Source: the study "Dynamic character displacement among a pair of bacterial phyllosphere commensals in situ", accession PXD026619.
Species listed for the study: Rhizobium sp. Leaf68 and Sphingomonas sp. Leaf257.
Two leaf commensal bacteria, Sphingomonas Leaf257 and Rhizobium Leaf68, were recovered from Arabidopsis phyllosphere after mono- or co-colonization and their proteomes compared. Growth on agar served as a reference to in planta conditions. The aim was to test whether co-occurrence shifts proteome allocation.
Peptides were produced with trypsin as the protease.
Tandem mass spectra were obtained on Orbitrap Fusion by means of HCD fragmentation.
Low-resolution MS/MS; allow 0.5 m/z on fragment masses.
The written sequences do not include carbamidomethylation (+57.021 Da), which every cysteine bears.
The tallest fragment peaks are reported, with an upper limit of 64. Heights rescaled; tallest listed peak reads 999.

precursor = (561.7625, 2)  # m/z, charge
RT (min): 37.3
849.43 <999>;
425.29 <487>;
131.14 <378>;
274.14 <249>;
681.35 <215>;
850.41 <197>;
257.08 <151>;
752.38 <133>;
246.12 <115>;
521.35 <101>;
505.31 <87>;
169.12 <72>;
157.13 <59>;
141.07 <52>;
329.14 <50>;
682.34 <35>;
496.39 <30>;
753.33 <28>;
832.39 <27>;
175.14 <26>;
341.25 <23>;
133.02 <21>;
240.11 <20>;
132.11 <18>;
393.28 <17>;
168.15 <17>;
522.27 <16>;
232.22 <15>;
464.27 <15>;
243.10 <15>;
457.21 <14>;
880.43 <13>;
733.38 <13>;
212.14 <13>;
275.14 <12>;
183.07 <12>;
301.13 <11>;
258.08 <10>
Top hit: LCPACGAFAR
How sure: firm
Lower-ranked matches: none close
Chemical formula: C47H75N15O13S2
Share of listed intensity explained: 79%
Cleavages seen: 8 of 9
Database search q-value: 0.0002
Stretches of unproven order: F8-A9
Marked peaks:
m/z 157.13: y1-H2O
m/z 175.14: y1
m/z 246.12: a2 or y2
m/z 257.08: b2-NH3
m/z 274.14: b2
m/z 341.25: y6 2+
m/z 393.28: y3
m/z 425.29: y8 2+
m/z 464.27: y4
m/z 505.31: y9 2+
m/z 521.35: y5
m/z 522.27: y5 13C
m/z 681.35: y6
m/z 682.34: y6 13C
m/z 752.38: y7
m/z 753.33: y7 13C
m/z 832.39: y8-NH3
m/z 849.43: y8
m/z 850.41: y8 13C